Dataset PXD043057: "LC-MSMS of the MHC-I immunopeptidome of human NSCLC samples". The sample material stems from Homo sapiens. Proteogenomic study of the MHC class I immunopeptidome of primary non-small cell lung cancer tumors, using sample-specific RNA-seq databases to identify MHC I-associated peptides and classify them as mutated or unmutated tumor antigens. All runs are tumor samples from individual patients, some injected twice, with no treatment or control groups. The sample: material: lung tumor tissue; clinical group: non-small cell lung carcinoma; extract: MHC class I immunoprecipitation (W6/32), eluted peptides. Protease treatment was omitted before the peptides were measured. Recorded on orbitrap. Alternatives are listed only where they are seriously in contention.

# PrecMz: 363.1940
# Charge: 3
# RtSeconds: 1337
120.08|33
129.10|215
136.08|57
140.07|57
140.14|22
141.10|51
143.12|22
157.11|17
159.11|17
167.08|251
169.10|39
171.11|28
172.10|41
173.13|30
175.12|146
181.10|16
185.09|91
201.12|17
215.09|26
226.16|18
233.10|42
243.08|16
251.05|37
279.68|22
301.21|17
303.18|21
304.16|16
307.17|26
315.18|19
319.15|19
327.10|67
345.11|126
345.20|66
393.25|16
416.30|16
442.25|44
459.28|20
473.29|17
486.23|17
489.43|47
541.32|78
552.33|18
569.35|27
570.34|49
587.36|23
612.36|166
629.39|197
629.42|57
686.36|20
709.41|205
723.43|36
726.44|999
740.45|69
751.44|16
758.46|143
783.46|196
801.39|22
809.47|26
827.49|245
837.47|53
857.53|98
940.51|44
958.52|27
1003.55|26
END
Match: EMTPAVRQR
Assignment confidence: 99%
Modifications: none
Molecular formula: C44H78N16O14S
Explained intensity: 52%
From protein: Heme oxygenase 1 (HMOX1, P09601)
Residues the ladder does not order: none
Ion assignments:
- internal PA-CO, 141.10
- internal AV-CO, 143.12
- y1-H2O, 157.11
- internal PA, 169.10
- internal AV, 171.11
- y1, 175.12
- a2, 233.10
- b2-H2O, 243.08
- y4²⁺, 279.68
- y2, 303.18
- y3-NH3, 442.25
- y3, 459.28
- y4-NH3, 541.32
- internal PAVRQ, 552.33
- y5-NH3, 612.36
- y5, 629.39
- y6-NH3, 709.41
- y6, 726.44
- y7, 827.49
- y8-H2O, 940.51
- y8, 958.52